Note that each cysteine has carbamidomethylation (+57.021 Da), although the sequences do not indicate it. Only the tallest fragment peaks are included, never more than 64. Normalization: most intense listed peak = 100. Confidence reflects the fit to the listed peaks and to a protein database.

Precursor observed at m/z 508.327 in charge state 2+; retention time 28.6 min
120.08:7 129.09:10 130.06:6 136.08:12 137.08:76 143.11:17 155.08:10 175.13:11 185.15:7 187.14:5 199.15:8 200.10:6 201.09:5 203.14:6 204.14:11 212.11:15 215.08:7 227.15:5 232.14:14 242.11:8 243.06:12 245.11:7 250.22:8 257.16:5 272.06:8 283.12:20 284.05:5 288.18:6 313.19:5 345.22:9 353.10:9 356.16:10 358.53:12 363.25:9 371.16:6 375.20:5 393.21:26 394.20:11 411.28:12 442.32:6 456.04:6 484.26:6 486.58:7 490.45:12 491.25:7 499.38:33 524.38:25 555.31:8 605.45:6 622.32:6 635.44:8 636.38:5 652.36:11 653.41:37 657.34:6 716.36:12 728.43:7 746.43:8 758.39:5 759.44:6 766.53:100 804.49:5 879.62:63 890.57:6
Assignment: K[Label:13C(6)15N(2)]LIELQAGK[Label:13C(6)15N(2)]
Chance of being right: 99%
Runners-up: none close
Molecular formula: C33[13C]12H82N8[15N]4O13 | Calculated mass: 1014.6408 Da | Share of listed intensity explained: 54% | Bonds covered: 8 of 8 | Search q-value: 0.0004 | Neutral mass: 1014.639 Da | Order not shown by the fragments: none
Annotated peaks: 137.08 = y1-H2O; 155.08 = y1; 212.11 = y2; 232.14 = b2-H2O; 250.22 = b2; 283.12 = y3; 345.22 = b3-H2O; 363.25 = b3; 411.28 = y4; 499.38 = precursor-H2O++; 524.38 = y5; 605.45 = b5; 635.44 = y6-H2O; 653.41 = y6; 766.53 = y7; 804.49 = b7; 879.62 = y8

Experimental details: This one is from Homo sapiens. Sample conditions: strain: HEK293 Flp-In T-REx; material: whole cell lysate; medium: SILAC DMEM high glucose with 10% dialyzed FBS; time: 72 h after siRNA transfection; silac mix: TRABD siRNA versus non-targeting siRNA. The peptides result from digestion with trypsin. Acquired on Orbitrap Ascend with HCD. Fragments were measured at unit resolution, so match them within 0.5 m/z.